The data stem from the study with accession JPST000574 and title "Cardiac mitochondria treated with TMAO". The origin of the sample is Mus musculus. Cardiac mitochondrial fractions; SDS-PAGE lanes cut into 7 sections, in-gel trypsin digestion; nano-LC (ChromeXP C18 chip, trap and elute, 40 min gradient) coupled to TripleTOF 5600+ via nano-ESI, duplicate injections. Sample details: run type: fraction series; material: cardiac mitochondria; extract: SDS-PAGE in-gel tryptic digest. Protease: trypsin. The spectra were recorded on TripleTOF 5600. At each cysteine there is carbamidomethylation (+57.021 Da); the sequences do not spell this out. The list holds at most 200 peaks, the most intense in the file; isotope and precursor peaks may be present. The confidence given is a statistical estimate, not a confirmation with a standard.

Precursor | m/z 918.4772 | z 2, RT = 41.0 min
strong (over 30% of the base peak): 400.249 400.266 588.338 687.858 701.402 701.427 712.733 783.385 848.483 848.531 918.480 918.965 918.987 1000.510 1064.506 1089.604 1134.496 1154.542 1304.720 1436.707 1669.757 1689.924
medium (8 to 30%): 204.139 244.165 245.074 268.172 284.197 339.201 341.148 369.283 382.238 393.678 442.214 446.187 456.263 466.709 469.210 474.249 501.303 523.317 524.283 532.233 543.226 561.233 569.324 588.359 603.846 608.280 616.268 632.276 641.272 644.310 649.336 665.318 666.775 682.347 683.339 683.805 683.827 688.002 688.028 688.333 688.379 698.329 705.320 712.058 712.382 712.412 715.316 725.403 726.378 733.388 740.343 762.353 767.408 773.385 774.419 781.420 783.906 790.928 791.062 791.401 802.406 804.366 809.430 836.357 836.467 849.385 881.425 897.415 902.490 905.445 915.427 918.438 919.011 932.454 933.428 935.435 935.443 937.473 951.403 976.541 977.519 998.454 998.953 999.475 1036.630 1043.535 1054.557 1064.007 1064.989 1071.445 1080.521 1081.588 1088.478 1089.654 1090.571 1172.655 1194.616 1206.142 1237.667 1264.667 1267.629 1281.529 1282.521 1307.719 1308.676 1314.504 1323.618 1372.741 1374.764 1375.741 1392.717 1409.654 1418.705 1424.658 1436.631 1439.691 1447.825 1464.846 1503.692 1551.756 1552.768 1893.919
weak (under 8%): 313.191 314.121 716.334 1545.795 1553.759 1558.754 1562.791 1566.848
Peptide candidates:
1. ILGLGDLGCYGM(+15.99)GIPVGK - 90%
Mods: oxidation on M12
Share of listed intensity explained: 18%
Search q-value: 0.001
Taxon: Mus musculus
Precursor neutral mass: 1834.940 Da
Ion assignments: y2 (204.139), b3 (284.197), y4 (400.249), b6 (569.324), y13-NH3^2+ (683.339), y8 (774.419), precursor^2+ (918.480), precursor^2+ M+1 (918.987), y9 (937.473), y10-NH3 (1080.521), y11 (1154.542), y12 (1267.629), b13 (1323.618), b14-H2O (1418.705), b14 (1436.707), y14 (1439.691), y16-CH4SO (1545.795)